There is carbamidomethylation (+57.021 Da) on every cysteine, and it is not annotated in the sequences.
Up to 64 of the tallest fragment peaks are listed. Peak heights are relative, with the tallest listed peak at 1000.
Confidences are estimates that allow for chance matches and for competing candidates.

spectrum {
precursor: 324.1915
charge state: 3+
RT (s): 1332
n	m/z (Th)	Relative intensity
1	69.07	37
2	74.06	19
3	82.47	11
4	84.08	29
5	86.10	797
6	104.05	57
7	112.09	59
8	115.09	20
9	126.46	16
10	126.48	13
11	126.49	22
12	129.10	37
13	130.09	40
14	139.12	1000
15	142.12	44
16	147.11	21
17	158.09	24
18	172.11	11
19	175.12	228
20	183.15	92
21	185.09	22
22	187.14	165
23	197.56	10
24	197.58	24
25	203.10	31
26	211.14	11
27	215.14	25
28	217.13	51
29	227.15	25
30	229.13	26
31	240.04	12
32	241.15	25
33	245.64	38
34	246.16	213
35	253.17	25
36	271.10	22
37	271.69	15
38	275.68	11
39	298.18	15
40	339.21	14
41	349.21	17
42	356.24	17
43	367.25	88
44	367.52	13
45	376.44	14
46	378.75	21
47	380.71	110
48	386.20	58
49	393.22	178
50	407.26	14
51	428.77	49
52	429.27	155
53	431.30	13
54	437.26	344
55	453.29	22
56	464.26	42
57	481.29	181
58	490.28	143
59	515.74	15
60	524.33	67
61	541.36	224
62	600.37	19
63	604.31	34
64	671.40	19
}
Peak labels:
- 175.12: y1 +R
- 246.16: y2 +A
- 393.22: y3 +F
- 490.28: y4 +P
- 245.64: y4^2
- 604.31: y5 +N
- 380.71: y6^2 +R
- 437.26: y7^2 +I
- 211.14: b2 +PI
- 367.25: b3 +R
- 481.29: b4 +N
- 241.15: b4^2
- 158.09: y1-17
- 229.13: y2-17
- 464.26: b4-17
- 183.15: a2
- 453.29: a4
- 86.10: imm L/I
- 112.09: imm R-17
Match: PIRNPFAR
How sure: 0.99
PTMs: none; Elemental formula: C44H71N15O10; Calculated monoisotopic mass: 969.5508 Da; Bond coverage: 7 of 7; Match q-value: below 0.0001; Protein: Uncharacterized protein (SMACR_00457, A0A8S8ZMC1); Protein positions: 2-9; Precursor neutral mass: 969.553 Da

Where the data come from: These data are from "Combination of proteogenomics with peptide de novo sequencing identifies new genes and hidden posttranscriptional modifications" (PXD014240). The sample derives from Sordaria macrospora. The sample: strain: R19027 (wild type); genotype: wild type; genome: PRJNA391581; material: mycelium; time: 7 days; medium: BMM liquid medium; method: trypsin digestion, pH 8. Proteolytic enzyme: trypsin.